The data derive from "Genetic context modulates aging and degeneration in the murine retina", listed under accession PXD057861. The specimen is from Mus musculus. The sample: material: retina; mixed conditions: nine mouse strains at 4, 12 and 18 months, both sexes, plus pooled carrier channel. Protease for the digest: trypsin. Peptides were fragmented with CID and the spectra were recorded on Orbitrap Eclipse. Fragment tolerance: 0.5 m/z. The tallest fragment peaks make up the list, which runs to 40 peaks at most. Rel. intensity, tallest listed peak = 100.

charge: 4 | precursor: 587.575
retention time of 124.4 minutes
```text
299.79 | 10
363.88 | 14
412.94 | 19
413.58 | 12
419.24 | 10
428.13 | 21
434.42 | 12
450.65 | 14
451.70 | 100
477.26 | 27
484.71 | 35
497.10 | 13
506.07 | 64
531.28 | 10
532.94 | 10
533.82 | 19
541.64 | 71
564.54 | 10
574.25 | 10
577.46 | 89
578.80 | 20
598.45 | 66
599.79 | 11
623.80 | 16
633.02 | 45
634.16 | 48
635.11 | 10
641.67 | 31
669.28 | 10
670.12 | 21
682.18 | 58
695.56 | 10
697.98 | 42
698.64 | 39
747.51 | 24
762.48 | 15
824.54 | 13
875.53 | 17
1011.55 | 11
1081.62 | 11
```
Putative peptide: [+304.2071]-EFNEEGALSVLQQFK[+304.2071], probability 99%
Molecular formula: C94[13C]14H169N21[15N]4O32; Calculated monoisotopic mass: 2346.2717 Da; Bonds covered: 10 of 14; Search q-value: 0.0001; Measured neutral mass: 2346.271 Da; Order taken from the database: E1-N3, V10-L11, F14-K15
Fragment ions:
y2 2+	299.79
y3 2+	363.88
b4 2+	412.94
b1 or y1-NH3	434.42
y6 2+	533.82
b7 2+	541.64
y7 2+	577.46
y2	598.45
y8 2+	634.16
b9 2+	641.67
y9 2+	669.28
b10-H2O 2+	682.18
b3	695.56
y10 2+	697.98
b11 2+	747.51
y11 2+	762.48
b4	824.54
b7	1081.62